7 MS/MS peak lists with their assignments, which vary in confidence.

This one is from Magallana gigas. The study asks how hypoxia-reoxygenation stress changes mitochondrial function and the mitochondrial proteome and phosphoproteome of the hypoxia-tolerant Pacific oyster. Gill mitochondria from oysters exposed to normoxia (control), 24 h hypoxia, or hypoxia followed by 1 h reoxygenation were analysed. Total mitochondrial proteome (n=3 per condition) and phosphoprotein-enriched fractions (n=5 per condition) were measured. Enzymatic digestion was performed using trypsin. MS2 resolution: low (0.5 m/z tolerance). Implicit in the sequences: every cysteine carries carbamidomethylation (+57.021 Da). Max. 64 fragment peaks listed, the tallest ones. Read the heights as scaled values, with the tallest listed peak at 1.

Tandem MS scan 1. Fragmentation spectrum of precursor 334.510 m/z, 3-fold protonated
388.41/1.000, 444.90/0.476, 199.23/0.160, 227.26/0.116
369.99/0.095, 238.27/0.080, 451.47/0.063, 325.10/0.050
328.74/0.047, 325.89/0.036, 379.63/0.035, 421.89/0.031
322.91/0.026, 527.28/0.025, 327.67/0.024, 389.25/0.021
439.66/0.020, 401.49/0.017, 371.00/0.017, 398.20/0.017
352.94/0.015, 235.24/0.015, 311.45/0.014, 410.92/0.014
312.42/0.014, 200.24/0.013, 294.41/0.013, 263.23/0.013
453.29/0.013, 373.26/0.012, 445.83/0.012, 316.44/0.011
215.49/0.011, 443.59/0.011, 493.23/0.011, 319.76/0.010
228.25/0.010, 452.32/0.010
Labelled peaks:
388.41 → y6++
444.90 → y7++
199.23 → a2
227.26 → b2
238.27 → y3++
328.74 → parent-H2O+++
527.28 → b5
Best candidate: ILANDYHR
Reliability: 80%
Other candidates: something unlisted (20%)

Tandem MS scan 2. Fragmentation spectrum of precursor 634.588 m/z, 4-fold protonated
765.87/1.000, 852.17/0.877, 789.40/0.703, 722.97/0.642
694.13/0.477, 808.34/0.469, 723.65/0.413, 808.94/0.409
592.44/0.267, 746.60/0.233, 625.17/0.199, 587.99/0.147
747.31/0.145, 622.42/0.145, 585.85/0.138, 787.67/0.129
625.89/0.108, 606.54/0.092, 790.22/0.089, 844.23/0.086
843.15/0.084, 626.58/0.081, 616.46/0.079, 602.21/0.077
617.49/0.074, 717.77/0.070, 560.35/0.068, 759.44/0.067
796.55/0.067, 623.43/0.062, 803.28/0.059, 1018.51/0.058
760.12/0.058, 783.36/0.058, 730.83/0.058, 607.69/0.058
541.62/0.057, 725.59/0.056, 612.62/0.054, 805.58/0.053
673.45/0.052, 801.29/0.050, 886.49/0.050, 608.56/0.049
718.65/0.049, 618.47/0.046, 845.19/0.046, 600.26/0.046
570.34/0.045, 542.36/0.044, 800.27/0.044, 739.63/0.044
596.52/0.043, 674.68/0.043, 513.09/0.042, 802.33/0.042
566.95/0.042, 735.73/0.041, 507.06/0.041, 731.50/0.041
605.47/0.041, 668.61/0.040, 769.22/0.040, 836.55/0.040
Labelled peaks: none
Best candidate: no peptide assigned

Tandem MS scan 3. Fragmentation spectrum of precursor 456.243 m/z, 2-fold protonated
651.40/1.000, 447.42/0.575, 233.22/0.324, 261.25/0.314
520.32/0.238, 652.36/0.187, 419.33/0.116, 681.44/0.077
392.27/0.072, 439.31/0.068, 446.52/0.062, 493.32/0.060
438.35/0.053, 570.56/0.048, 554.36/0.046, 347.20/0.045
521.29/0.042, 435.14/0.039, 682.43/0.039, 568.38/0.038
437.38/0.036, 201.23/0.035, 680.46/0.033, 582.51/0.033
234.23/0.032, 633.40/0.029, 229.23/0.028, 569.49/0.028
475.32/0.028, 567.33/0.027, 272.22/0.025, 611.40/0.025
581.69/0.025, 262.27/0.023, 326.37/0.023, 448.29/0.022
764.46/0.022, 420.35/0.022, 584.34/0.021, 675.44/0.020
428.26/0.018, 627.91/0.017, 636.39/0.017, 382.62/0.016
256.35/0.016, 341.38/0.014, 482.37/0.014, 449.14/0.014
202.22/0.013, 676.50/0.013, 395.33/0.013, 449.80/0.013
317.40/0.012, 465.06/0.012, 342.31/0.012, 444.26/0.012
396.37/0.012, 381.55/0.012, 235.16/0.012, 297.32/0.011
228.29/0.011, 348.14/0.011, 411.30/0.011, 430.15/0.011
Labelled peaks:
651.40 → y5
447.42 → parent-H2O++
233.22 → a2
261.25 → b2
520.32 → y4
652.36 → y5 13C
419.33 → y3
392.27 → b3
493.32 → b4
521.29 → y4 13C
633.40 → y5-H2O
475.32 → b4-H2O
764.46 → y6
420.35 → y3 13C
Best candidate: FLMTPFR
Reliability: 60%
Other candidates: something unlisted (40%)

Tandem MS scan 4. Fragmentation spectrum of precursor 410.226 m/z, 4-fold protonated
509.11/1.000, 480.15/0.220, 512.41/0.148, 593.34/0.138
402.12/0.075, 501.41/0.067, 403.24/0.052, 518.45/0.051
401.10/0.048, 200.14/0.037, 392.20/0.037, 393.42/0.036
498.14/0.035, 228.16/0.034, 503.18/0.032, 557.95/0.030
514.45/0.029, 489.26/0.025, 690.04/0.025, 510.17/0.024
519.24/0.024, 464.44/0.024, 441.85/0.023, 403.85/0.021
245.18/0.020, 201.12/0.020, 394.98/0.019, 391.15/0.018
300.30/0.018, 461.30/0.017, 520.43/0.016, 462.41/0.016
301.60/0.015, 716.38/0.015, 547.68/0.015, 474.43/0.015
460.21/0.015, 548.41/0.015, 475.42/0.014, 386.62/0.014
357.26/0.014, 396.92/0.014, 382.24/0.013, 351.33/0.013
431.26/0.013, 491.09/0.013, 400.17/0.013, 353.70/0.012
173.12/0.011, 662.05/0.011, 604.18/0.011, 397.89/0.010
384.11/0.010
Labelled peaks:
509.11 → y14+++
480.15 → y13+++
489.26 → y5
Best candidate: LSDDINKIHLGIGDK
Reliability: 90%
Explained intensity: 47% | Bonds covered: 3 of 14 | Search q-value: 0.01 | Order not shown by the fragments: D3-L10, G11-K15

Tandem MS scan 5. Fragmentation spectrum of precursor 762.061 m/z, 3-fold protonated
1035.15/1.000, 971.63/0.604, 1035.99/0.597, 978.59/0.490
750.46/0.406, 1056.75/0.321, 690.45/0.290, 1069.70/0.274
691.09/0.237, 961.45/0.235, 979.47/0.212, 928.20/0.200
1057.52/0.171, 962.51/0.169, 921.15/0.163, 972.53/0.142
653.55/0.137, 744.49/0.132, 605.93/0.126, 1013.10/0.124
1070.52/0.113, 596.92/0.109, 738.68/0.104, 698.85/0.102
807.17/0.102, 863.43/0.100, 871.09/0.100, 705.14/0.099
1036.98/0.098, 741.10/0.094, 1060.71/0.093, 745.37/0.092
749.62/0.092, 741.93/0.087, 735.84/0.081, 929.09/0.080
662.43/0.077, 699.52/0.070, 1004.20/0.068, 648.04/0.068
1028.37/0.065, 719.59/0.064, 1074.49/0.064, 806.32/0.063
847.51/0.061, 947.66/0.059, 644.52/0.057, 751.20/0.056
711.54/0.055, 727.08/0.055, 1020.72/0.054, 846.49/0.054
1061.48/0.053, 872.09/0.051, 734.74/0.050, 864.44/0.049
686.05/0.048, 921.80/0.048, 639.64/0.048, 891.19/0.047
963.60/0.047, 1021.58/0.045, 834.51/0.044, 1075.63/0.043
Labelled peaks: none
Best candidate: unassigned

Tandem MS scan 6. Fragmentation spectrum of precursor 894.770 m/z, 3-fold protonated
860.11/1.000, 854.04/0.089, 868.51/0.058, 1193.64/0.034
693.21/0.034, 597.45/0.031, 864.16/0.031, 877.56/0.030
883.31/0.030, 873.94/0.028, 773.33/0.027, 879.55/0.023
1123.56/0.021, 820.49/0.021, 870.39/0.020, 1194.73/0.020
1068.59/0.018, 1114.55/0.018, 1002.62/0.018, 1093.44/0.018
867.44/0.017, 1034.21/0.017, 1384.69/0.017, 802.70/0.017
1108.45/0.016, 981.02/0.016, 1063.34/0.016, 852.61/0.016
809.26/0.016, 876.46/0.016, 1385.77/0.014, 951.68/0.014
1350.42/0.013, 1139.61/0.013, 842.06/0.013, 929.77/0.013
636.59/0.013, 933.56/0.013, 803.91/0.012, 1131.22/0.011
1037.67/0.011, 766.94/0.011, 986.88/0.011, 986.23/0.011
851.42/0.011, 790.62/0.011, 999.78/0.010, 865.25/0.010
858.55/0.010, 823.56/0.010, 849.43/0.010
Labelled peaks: none
Best candidate: no reliable match

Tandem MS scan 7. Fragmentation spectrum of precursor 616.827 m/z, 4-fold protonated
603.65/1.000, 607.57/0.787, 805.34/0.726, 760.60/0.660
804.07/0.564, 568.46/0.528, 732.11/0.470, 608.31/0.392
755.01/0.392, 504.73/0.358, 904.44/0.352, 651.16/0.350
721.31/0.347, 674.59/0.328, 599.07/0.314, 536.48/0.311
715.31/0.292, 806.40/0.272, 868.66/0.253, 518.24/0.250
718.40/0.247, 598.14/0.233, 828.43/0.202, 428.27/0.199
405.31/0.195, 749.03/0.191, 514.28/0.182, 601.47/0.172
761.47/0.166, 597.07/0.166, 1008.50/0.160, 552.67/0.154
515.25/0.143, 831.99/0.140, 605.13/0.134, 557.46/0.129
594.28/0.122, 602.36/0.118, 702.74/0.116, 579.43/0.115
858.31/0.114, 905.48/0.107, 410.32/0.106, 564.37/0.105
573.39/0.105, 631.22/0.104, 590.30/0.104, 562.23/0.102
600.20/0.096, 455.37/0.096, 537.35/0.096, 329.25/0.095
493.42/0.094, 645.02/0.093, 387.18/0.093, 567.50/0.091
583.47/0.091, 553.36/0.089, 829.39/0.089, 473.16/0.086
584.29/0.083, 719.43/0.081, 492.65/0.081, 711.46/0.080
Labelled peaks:
760.60 → y14++
804.07 → y15++
568.46 → y10++
732.11 → y13++
755.01 → y21+++
651.16 → y18+++
721.31 → y20+++
674.59 → y12++
536.48 → y15+++
868.66 → y16++
514.28 → b5
601.47 → b6
858.31 → b8
711.46 → b7-H2O
Best candidate: TTTPISQESGDLVPLTVKPHDTK
Reliability: 98%
Explained intensity: 33% | Bonds covered: 10 of 22 | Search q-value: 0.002 | Order not shown by the fragments: P4-I5, L12-V13, P14-K23